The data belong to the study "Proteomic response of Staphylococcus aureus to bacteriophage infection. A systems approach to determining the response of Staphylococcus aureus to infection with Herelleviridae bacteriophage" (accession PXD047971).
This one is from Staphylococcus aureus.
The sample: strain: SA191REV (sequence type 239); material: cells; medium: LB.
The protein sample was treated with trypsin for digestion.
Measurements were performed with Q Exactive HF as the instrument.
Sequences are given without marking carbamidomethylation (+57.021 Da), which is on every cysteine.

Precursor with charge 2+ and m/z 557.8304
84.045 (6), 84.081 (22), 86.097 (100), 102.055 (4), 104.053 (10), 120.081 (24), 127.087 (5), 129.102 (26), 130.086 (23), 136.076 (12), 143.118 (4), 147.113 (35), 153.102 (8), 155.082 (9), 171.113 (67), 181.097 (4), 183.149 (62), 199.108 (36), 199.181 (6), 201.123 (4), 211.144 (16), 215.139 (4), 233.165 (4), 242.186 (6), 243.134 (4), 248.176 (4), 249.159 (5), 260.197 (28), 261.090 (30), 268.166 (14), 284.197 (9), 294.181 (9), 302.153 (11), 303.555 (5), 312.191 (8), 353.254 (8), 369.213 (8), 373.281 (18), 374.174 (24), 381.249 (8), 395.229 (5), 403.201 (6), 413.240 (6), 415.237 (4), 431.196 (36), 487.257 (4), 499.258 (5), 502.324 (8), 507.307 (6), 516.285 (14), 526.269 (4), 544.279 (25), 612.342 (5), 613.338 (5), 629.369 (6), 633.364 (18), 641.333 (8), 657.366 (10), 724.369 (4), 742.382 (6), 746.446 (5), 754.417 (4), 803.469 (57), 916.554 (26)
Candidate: TPLGIMEILK
Match probability: 0.99
PTMs: none; Monoisotopic mass: 1113.6468 Da; Precursor error: -0.5 ppm; Share of listed intensity explained: 81%; Bonds covered: 9 of 9; Protein match: Bifunctional protein FolD (folD, Q99V34); Measured neutral mass: 1113.646 Da; Cleavage: one end was not made by the enzyme
Fragment assignments: {"84.045": "immonium E-H2O", "84.081": "immonium K-NH3", "86.097": "immonium L/I", "102.055": "immonium E", "104.053": "immonium M", "129.102": "y1-H2O", "130.086": "y1-NH3", "147.113": "y1", "171.113": "a2", "181.097": "b2-H2O", "183.149": "int. PL-CO", "199.108": "b2", "211.144": "int. PL", "215.139": "int. EI-CO", "242.186": "y2-H2O", "243.134": "int. EI", "260.197": "y2", "261.090": "int. ME", "268.166": "int. PLG", "284.197": "a3", "294.181": "b3-H2O", "302.153": "int. GIM", "312.191": "b3", "369.213": "b4", "373.281": "y3", "374.174": "int. IME", "381.249": "int. PLGI", "415.237": "int. LGIM", "431.196": "int. GIME", "487.257": "int. IMEI", "502.324": "y4", "507.307": "y9 2+", "613.338": "b6", "633.364": "y5", "641.333": "int. PLGIME", "724.369": "b7-H2O", "742.382": "b7", "746.446": "y6", "803.469": "y7", "916.554": "y8"}